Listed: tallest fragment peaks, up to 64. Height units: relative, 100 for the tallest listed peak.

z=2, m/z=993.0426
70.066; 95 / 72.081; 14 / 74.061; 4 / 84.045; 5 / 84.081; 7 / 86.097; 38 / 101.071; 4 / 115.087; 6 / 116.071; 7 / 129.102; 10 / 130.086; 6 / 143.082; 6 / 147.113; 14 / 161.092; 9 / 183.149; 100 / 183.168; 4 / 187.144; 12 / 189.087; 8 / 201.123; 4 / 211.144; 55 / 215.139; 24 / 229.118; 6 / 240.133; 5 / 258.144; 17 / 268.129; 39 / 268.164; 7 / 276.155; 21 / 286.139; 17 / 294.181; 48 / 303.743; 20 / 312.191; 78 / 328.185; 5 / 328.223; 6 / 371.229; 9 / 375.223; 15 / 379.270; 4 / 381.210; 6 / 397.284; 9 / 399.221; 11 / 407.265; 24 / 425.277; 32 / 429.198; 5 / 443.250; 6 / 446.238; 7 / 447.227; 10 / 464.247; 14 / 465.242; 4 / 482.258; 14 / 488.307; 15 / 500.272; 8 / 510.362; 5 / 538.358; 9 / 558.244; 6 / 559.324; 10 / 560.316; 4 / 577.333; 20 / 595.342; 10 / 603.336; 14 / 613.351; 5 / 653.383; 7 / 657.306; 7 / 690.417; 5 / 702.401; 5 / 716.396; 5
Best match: STPITLLDLDDVVDLVEK
Confidence: 99%
Mods: none
Elemental formula: C88H149N19O32
Backbone bonds with an ion: 11 of 17
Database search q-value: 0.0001
Protein match: Restriction endonuclease Mrr (Mrr) (R53137_KAKDMLNK_01133, A0ABM9MXT2)
Species: Fructobacillus tropaeoli
Precursor neutral mass: 1984.071 Da
Assignments:
70.066; 95 imm P / 72.081; 14 imm V / 74.061; 4 imm T / 84.045; 5 imm E-18 / 84.081; 7 imm K-17 / 86.097; 38 imm L/I / 101.071; 4 none / 115.087; 6 none / 116.071; 7 none / 129.102; 10 y1-18 / 130.086; 6 y1-17 / 143.082; 6 none / 147.113; 14 y1 / 161.092; 9 a2 / 183.149; 100 none / 183.168; 4 none / 187.144; 12 none / 189.087; 8 b2 / 201.123; 4 none / 211.144; 55 none / 215.139; 24 none / 229.118; 6 none / 240.133; 5 none / 258.144; 17 a3 / 268.129; 39 b3-18 / 268.164; 7 none / 276.155; 21 y2 / 286.139; 17 b3 / 294.181; 48 int. TPI-18 / 303.743; 20 none / 312.191; 78 int. TPI / 328.185; 5 int. VDL / 328.223; 6 int. ITL / 371.229; 9 a4 / 375.223; 15 y3 / 379.270; 4 none / 381.210; 6 b4-18 / 397.284; 9 none / 399.221; 11 b4 / 407.265; 24 none / 425.277; 32 int. PITL / 429.198; 5 int. DDVV / 443.250; 6 int. TLLD / 446.238; 7 none / 447.227; 10 none / 464.247; 14 none / 465.242; 4 none / 482.258; 14 b5-18 / 488.307; 15 y4 / 500.272; 8 b5 / 510.362; 5 none / 538.358; 9 int. PITLL / 558.244; 6 none / 559.324; 10 none / 560.316; 4 none / 577.333; 20 none / 595.342; 10 b6-18 / 603.336; 14 y5 / 613.351; 5 b6 / 653.383; 7 int. PITLLD / 657.306; 7 none / 690.417; 5 none / 702.401; 5 y6 / 716.396; 5 none

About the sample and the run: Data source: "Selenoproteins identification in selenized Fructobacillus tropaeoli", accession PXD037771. Sample: Fructobacillus tropaeoli. Sample details: strain: CRL 2034; material: cell-free extract; medium: MRSf; time: 24 h growth; extract: size-exclusion chromatography selenium peak fraction, trypsin digest. Enzyme used for proteolysis: trypsin. Note that the data were acquired on Q Exactive HF with HCD fragmentation.